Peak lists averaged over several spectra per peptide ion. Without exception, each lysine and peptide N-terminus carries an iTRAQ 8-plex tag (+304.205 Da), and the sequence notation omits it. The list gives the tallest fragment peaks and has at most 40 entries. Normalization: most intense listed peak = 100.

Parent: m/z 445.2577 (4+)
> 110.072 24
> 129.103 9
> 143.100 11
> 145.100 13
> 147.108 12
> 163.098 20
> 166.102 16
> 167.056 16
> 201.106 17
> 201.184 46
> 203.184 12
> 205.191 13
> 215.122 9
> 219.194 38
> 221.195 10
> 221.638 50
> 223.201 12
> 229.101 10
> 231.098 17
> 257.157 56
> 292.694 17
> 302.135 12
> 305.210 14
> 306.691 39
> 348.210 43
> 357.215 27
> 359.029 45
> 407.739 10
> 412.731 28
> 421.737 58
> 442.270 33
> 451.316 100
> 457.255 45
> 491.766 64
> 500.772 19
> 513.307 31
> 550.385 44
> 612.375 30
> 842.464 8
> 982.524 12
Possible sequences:
1) HAVTEASPMVK, probability 0.99
PTMs: only the fixed ones
Molecular formula: C64[13C]14H132N20[15N]2O22S
Share of listed intensity explained: 72%
Bonds covered: 9 of 10
Taxon: Escherichia coli
Peak assignments:
y1: 451.316
b7-H2O^2: 491.766
b5^2: 421.737
b2^2: 257.157
b1^2: 221.638
b6^2: 457.255
y2: 550.385
b4-H2O^2: 348.210
b3^2: 306.691
b1: 442.270
b2: 513.307
b3: 612.375
b5-H2O^2: 412.731
b4^2: 357.215
imm H: 110.072
b7^2: 500.772
int. TE: 231.098
int. PM-CO: 201.106
intact tag: 305.210
b7-H2O: 982.524
int. TEA: 302.135
int. PM: 229.101
b5: 842.464

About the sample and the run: The sample analysed here came from Escherichia coli. The peptide ions were fragmented by HCD.